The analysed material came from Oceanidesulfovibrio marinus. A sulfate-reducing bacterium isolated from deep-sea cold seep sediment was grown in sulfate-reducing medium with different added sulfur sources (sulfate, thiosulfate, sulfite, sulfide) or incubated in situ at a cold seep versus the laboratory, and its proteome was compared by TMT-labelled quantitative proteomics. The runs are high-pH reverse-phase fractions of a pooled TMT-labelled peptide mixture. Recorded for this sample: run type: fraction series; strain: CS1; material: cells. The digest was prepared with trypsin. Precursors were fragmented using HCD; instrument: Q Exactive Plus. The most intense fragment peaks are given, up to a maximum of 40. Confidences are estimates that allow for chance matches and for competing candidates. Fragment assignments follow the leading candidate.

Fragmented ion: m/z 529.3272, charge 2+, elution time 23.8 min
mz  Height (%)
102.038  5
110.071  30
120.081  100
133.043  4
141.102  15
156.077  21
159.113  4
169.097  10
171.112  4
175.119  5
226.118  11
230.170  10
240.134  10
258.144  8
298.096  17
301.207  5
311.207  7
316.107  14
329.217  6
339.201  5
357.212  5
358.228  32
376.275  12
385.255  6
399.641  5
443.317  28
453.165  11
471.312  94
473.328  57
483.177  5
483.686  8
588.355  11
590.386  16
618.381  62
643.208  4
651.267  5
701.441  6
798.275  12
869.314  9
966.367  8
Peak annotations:
m/z 376.275: y1
m/z 473.328: y2
m/z 588.355: y3
m/z 701.441: y4
m/z 171.112: b2
m/z 258.144: b3
m/z 357.212: b4
m/z 240.134: b3-H2O
m/z 339.201: b4-H2O
m/z 329.217: a4
m/z 230.170: intact tag
Rank 1: IGSVIDPK[+229.1629] 0.99
Mods: a TMT 6/10/11-plex tag on K8; Chemical formula: C45[13C]4H85N10[15N]O14; Theoretical neutral mass: 1056.6382 Da; Matched intensity: 19%; Bonds covered: 6 of 7; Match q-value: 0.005; Taxon: Oceanidesulfovibrio marinus; Neutral mass: 1056.640 Da; Residues the ladder does not order: I1-G2